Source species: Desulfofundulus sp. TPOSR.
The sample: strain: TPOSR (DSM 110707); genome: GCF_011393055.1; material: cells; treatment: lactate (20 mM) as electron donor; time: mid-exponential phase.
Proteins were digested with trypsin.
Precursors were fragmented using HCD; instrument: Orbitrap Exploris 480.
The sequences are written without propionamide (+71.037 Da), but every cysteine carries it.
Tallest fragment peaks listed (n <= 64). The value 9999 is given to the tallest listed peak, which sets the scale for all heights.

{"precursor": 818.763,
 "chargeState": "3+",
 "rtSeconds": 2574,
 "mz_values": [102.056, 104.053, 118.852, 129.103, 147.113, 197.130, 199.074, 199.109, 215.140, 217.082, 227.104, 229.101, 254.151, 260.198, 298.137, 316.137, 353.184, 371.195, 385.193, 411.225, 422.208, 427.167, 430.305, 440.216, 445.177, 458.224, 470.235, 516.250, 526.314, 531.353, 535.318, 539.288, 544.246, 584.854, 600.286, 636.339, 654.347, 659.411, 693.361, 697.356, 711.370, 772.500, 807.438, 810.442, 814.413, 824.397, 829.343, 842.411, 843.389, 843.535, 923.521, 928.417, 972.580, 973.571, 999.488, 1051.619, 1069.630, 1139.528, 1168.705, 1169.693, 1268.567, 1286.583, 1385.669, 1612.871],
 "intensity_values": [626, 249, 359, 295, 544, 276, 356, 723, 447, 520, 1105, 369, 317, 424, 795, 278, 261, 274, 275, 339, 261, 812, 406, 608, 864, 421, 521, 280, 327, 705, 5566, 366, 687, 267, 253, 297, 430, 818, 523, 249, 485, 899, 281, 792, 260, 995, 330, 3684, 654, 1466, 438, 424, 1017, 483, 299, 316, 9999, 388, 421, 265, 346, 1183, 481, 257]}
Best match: ELGASPVGMPMSEVPEALQTGIIK
Est. probability: 0.99
Other contenders: n/a
Modifications: none | Chemical formula: C107H180N26O35S2 | Share of listed intensity explained: 84% | Cleavages seen: 15 of 23
Labelled peaks:
1069.630  y10
535.318  y10^2
842.411  b9
843.535  y8
1286.583  b13
227.104  internal PE
972.580  y9
824.397  b9-18
772.500  y7
445.177  internal PMSE
659.411  y6
199.109  internal PE-28
531.353  y5
544.246  internal PMSEV
102.056  a1
440.216  b5-18
147.113  y1
693.361  b8-18
217.082  internal SE
711.370  b8
215.140  a2
654.347  b7
260.198  y2
1168.705  y11
458.224  b5
430.305  y4
1139.528  b12-18
229.101  internal MP
539.288  internal PEALQ
199.074  internal SE-18
1268.567  b13-18
411.225  internal PEAL
526.314  y10-18^2
254.151  internal PVG
1051.619  y10-18
636.339  b7-18
129.103  y1-18
316.137  internal PMS
197.130  internal PV
385.193  internal PVGM
371.195  b4
584.854  y11^2
353.184  b4-18
814.413  a9
1612.871  y15
104.053  M immonium